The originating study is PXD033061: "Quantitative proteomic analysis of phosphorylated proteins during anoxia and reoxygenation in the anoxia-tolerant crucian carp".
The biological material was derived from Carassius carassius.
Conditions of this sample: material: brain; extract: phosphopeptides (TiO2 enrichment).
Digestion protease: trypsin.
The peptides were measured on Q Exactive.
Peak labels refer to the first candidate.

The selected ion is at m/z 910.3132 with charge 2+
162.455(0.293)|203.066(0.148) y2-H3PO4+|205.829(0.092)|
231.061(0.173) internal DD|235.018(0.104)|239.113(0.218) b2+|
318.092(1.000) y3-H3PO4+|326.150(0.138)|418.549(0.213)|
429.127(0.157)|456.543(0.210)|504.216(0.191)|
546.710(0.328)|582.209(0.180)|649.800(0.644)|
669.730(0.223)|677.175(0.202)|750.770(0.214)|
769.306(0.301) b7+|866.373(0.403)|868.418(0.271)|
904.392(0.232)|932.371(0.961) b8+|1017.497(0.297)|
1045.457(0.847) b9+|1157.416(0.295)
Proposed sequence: THSNAEEYLDDEDS(+79.97)D [99%]
Modified residues: phosphorylation on S14 | Elemental formula: C69H99N18O38P | Precursor error: +0.7 ppm | Backbone bonds with an ion: 4 of 14 | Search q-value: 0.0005 | Measured neutral mass: 1818.612 Da | Order not shown by the fragments: T1-H2, S3-E7, D10-D15